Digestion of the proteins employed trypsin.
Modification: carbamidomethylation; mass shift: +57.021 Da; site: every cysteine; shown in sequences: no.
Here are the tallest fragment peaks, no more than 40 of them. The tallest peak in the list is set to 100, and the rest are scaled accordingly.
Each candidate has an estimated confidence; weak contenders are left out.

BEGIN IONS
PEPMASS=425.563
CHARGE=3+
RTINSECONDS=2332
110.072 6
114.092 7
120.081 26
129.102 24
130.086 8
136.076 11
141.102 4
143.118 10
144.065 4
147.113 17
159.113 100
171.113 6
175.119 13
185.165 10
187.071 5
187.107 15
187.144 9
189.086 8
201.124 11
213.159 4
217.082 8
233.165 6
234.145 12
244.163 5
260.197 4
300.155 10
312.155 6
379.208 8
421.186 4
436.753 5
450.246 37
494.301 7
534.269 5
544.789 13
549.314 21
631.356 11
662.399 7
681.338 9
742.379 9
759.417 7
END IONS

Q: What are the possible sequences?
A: SVDTIQHFLSK
Match confidence: very high

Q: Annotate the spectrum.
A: 110.072 imm H | 120.081 imm F | 129.102 y_1-H2O+ | 130.086 y_1-NH3+ | 147.113 y_1+ | 159.113 a_2+ | 187.107 b_2+ | 189.086 internal-DT-CO | 201.124 internal-LS | 217.082 internal-DT | 234.145 y_2+ | 379.208 internal-IQH | 436.753 y_7++ | 494.301 y_4+ | 544.789 y_9++ | 631.356 y_5+ | 759.417 y_6+

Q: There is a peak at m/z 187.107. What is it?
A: m/z 187.107 is assigned as b_2+, that is, the first 2 residues (SV), charge 1+.

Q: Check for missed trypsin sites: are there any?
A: No, none.

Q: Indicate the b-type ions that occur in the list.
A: b2.